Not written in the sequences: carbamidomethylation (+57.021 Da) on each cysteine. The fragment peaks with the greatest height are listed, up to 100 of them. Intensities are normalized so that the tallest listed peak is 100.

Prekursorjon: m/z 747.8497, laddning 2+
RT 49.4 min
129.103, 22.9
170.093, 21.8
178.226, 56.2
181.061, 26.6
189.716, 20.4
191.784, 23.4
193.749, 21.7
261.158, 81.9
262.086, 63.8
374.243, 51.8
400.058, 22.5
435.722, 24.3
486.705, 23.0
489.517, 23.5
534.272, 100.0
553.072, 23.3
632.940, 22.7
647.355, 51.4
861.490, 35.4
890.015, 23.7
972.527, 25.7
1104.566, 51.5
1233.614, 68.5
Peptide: NM[Oxidation]ENETLICLNK
ID confidence: very high
Could also be: n/a
Explained intensity: 62%; Bonds covered: 7 of 11; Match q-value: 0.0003; Protein match: Gamma-tubulin complex component, putative (PBANKA_0834300, A0A509AP90); Location: 1077-1088; Species: Plasmodium berghei; Neutral mass: 1493.685 Da; Residues whose order the peaks leave open: N1-M2, N4-E5, T6-L7, N11-K12
Peak labels: 261.158: y2, 374.243: y3, 534.272: y4, 647.355: y5, 861.490: y7, 1104.566: y9, 1233.614: y10, 262.086: b2, 129.103: y1-H2O, 972.527: y8-H2O

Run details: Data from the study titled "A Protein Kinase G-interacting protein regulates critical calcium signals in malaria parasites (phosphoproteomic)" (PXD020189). Biological source: Plasmodium berghei ANKA. Protease used: trypsin. The measurements were made on Orbitrap Fusion Lumos.